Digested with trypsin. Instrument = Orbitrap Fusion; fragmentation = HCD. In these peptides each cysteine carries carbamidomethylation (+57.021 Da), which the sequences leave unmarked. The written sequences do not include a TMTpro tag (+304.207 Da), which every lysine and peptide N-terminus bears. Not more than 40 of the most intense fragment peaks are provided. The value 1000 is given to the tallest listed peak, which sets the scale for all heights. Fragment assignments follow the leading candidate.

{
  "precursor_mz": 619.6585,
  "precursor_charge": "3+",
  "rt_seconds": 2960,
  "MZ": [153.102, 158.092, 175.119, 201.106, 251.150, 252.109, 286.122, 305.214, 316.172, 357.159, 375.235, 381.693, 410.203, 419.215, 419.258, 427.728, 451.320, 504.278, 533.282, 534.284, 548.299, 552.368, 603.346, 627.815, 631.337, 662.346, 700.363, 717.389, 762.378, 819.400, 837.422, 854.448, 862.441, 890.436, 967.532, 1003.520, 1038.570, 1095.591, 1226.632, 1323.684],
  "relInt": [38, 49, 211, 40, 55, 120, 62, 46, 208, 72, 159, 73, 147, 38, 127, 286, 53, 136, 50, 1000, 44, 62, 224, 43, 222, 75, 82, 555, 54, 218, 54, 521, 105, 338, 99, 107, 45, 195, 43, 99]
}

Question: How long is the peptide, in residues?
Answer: Residues: 14.

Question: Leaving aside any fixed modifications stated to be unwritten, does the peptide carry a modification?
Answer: No, nothing to report.

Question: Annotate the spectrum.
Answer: y1 +R = 175.119; y3 +SL = 375.235; y4 +E = 504.278; y5 +V = 603.346; y6 +N = 717.389; y7 +H = 854.448; y7++ = 427.728; y8 +I = 967.532; y9 +A = 1038.570; y10 +G = 1095.591; y10++ = 548.299; y11 +M = 1226.632; y12 +P = 1323.684; y12++ = 662.346; b1 +N = 419.258; b2 +D = 534.284; b3 +P = 631.337; b4 +M = 762.378; b5 +G = 819.400; b6 +A = 890.436; b7 +I = 1003.520; b9++ +HN = 627.815; y1-NH3 = 158.092; y6-NH3 = 700.363; y7-NH3 = 837.422; y7-NH3++ = 419.215; a6 = 862.441; int. IH = 251.150; int. HN = 252.109; int. PMG = 286.122; int. PMGA = 357.159; intact tag = 305.214

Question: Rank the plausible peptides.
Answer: {"NDPMGAIHNVESLR": "99%"}